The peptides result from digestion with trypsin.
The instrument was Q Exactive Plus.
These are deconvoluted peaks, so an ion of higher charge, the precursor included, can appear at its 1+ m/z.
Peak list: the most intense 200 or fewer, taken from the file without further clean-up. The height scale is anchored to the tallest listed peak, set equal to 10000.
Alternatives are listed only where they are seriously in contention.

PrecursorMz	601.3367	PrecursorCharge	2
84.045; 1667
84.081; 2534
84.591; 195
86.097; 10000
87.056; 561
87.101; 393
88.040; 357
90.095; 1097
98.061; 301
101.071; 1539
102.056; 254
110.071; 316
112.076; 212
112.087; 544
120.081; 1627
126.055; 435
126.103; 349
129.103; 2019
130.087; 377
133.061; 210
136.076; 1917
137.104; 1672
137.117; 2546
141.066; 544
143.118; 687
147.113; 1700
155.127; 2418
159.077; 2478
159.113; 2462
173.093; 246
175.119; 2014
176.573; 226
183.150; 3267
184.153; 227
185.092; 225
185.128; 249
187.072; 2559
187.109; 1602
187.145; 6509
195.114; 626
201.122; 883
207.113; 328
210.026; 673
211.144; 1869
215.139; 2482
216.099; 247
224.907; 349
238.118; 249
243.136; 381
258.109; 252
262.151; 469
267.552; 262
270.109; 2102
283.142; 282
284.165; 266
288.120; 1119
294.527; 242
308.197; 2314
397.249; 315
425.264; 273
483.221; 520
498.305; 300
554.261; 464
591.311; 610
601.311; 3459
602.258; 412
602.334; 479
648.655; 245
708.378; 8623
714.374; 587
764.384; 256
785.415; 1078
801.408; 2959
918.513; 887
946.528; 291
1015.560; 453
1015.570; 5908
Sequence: SVPPIPADQAAK(+8.01) (prob. 0.40)
Measured neutral mass: 1200.659 Da
Peak identities: 84.045 immonium Q-NH3, 86.097 immonium L/I, 87.101 immonium L/I+i, 88.040 immonium D, 101.071 immonium Q, 137.117 y(1)-H2O, 155.127 y(1), 159.113 a(2), 187.109 b(2), 284.165 b(3), 308.197 int(PPI), 425.264 y(4), 483.221 int(PADQA), 554.261 int(PADQAA), 591.311 int(PPIPAD), 708.378 y(7), 918.513 y(9), 1015.570 y(10)